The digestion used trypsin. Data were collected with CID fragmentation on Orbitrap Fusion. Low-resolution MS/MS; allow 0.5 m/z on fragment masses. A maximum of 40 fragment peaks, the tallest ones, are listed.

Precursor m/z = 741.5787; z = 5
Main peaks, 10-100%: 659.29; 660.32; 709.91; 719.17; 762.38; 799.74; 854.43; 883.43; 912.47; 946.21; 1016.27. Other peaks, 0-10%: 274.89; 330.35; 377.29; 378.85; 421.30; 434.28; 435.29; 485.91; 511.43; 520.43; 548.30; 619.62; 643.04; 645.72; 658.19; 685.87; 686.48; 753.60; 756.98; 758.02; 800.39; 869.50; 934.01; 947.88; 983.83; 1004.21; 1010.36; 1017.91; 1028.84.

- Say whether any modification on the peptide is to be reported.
  Yes; a TMT 6/10/11-plex tag on the N-terminus, carbamidomethylation on C20 and a TMT 6/10/11-plex tag on K28.

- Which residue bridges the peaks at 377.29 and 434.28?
  The residue matching the gap of 56.99 is glycine (G), residue mass 57.02.

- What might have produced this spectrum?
  [TMT6plex]-FGPQPITSSYEIVEADYVAC[Carbamidomethyl]HHPSYIHK[TMT6plex]
Confidence in the match: near certain, 99%

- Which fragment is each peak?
  946.21,y22+++
1016.27,y24+++
659.29,b4+
912.47,y21+++
854.43,y19+++
883.43,y20+++
719.17,y16+++ or b11++
660.32,b4+ M+1
799.74,y18+++
434.28,b2+
756.98,y17+++
330.35,b4++
869.50,b6+
377.29,b1+
1028.84,y15++

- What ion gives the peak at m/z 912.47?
  The ion at m/z 912.47 is y21+++, corresponding to the last 21 residues (SSYEIVEADYVACHHPSYIHK), charge 3+.